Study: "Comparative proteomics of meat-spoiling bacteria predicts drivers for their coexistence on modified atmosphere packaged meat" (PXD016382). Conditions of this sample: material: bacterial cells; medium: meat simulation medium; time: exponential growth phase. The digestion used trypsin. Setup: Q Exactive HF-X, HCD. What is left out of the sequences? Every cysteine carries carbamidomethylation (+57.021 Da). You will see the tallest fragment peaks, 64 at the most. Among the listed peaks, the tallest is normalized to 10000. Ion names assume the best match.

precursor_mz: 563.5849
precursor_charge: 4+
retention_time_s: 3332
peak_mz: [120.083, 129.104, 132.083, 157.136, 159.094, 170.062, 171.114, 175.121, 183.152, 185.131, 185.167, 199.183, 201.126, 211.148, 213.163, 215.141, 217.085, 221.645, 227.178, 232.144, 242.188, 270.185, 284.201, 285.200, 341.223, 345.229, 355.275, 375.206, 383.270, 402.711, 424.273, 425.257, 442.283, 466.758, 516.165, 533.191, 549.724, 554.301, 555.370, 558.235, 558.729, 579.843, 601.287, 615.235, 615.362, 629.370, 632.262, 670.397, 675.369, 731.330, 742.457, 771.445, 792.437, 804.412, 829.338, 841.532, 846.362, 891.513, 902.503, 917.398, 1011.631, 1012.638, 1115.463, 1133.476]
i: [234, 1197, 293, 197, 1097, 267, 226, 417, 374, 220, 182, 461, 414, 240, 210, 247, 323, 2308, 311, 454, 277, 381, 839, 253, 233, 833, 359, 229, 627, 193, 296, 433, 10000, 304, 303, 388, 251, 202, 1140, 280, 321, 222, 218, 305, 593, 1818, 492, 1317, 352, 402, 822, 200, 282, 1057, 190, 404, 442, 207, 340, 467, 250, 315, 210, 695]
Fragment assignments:
175.121 → y1 +R
232.144 → y2 +G
804.412 → y7
402.711 → y7++
466.758 → y8++ +K
579.843 → y10++ +LI
615.362 → y11++ +A
670.397 → y19+++
792.437 → b8-H2O
891.513 → b9-H2O
215.141 → a2
120.083 → Imm-F
ID: EILKPGGDVLALIKPQFEAGR
Confidence: 0.90
Mods: none; Precursor mass error: +16.4 ppm; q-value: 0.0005; Source protein: TlyA family RNA methyltransferase (CKN69_12610, A0A7Z8G4D0); Organism: Carnobacterium divergens